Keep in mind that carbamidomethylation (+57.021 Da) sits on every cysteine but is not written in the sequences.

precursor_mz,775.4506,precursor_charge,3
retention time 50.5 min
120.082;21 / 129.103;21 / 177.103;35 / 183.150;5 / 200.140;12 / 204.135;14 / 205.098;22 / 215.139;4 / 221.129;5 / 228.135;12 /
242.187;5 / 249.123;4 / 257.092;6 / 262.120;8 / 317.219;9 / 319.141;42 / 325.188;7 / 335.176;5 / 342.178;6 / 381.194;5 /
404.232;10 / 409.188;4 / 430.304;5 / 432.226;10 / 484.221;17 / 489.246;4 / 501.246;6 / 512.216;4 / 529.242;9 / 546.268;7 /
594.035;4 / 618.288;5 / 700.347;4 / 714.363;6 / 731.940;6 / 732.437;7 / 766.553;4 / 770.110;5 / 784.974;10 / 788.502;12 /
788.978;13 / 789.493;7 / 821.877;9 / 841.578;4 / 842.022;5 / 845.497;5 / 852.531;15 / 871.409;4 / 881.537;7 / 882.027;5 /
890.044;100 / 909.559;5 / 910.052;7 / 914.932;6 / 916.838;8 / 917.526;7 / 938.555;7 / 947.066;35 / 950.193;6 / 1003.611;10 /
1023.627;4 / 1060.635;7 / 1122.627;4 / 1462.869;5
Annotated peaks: 204.135 -> y(2), 317.219 -> y(3), 430.304 -> y(4), 784.974 -> y(14) 2+, 890.044 -> y(16) 2+, 947.066 -> y(17) 2+, 1003.611 -> y(18) 2+, 1060.635 -> y(19) 2+, 205.098 -> b(2), 319.141 -> b(3), 432.226 -> b(4), 546.268 -> b(5), 881.537 -> y(16)-NH3 2+, 938.555 -> y(17)-NH3 2+, 529.242 -> b(5)-NH3, 177.103 -> a(2), 404.232 -> a(4), 200.140 -> int KA, 228.135 -> int NL, 242.187 -> int LK, 262.120 -> int FN, 325.188 -> int LNP, 342.178 -> int NLN, 489.246 -> int FNLN, 120.082 -> imm F
Peptide matches:
1) GFNLNPLNQDELKALKVILKG	90%
Modifications: none
Error: +1.5 ppm
Precursor neutral mass: 2323.330 Da
Residues whose order the peaks leave open: G1-F2, P6-L7, N8-V17, K20-G21

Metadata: The biological source of the sample is Homo sapiens. Fragmentation | HCD.